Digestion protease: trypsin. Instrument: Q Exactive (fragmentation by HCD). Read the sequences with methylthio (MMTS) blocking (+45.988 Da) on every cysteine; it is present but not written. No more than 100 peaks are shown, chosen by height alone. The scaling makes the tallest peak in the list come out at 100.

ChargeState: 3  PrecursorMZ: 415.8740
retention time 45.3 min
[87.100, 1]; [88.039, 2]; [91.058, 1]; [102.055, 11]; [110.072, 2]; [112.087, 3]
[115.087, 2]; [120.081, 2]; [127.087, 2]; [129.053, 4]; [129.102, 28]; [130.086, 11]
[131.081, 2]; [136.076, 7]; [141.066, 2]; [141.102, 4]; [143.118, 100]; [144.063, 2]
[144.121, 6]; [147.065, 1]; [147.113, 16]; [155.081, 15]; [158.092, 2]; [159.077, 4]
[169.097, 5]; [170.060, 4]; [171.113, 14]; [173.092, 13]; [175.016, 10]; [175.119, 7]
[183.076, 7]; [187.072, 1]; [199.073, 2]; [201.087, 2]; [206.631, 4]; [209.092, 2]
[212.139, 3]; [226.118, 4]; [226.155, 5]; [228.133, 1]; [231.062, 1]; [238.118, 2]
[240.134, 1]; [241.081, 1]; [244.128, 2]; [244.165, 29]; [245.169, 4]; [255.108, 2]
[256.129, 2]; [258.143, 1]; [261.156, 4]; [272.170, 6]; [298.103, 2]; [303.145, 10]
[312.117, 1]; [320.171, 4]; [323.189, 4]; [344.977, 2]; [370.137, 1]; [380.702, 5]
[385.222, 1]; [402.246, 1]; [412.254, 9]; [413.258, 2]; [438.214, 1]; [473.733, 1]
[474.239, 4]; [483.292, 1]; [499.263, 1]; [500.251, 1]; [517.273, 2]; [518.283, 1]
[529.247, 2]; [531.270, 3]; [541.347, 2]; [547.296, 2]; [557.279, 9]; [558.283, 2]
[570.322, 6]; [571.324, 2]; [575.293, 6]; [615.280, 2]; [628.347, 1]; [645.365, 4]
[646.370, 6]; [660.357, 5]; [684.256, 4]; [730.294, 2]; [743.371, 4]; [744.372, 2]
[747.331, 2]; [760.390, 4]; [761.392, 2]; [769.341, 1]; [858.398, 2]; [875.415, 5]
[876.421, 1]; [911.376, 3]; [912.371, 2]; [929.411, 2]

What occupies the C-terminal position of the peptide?
K, that is, lysine.

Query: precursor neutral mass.
The calculation (m/z − 1.00728) × 3 returns 1244.600 Da.

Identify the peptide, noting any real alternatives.
GIEADDDRLNK
ID confidence: 99%

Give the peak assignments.
y1 +K at 147.11; y2 +N at 261.16; y2^2 at 131.08; y5 +DRL at 645.37; y5^2 at 323.19; y6 +D at 760.39; y6^2 at 380.70; y7 +D at 875.42; y7^2 at 438.21; y8^2 +A at 473.73; b2 +GI at 171.11; y1-H2O at 129.10; y1-NH3 at 130.09; y2-NH3 at 244.13; y5-NH3 at 628.35; y6-NH3 at 743.37; y7-NH3 at 858.40; y9-H2O^2 at 529.25; a2 at 143.12; int(DRL) at 385.22; int(DRLN) at 499.26; imm D at 88.04; imm E at 102.06; imm R-NH3 at 112.09; a2 13C at 144.12; y6-NH3 13C at 744.37; y6 13C at 761.39; y7 13C at 876.42

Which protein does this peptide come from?
Large ribosomal subunit protein P2 (RPLP2, P05387), residues 31 to 41.

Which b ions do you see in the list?
b2.

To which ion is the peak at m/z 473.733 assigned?
The peak at m/z 473.733 is assigned to y8^2, which represents the last 8 residues (ADDDRLNK), charge 2+.

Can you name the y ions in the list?
y1, y2, y5, y6, y7 and y8.